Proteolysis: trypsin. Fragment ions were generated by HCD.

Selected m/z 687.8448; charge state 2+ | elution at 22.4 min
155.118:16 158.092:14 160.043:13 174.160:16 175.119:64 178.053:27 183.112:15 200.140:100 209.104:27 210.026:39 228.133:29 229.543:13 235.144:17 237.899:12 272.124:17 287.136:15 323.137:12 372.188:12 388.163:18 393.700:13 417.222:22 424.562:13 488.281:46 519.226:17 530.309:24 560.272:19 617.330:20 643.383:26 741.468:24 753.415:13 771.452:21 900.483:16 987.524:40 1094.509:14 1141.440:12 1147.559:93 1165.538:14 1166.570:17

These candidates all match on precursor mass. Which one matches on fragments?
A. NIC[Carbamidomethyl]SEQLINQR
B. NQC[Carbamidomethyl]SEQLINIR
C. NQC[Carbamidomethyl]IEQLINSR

Best fit: A
Matched b and y ions by option: 10 for A, 1 for B and 1 for C.

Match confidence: 99%
Annotation: 158.092 y1-NH3; 175.119 y1; 200.140 a2; 228.133 b2; 388.163 b3; 417.222 y3; 530.309 y4; 643.383 y5; 771.452 y6; 900.483 y7; 987.524 y8; 1147.559 y9